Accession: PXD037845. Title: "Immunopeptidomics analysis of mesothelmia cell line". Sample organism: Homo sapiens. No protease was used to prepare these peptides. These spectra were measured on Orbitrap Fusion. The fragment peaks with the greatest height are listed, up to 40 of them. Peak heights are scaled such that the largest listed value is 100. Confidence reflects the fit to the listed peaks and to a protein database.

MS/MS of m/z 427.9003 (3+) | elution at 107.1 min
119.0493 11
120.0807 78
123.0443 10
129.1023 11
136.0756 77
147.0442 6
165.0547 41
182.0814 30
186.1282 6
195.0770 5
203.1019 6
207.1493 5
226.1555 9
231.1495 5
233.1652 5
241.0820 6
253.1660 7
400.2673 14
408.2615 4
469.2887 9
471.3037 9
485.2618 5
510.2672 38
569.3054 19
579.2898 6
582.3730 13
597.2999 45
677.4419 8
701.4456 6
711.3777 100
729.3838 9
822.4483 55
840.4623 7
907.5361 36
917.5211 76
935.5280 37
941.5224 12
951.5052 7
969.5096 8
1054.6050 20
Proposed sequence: QALICRHLGRD
P(correct): 90%
Modified residues: none
Molecular formula: C53H92N20O15S
Intensity explained: 32%
Cleavages seen: 4 of 10
Taxon: Homo sapiens
Ions assigned: 917.52 b_8-H2O; 822.45 b_7; 597.30 y_5; 935.53 b_8; 907.54 a_8; 969.51 y_8; 951.51 y_8-H2O; 579.29 y_5-H2O; 485.26 y_8 2+; 408.26 b_4-H2O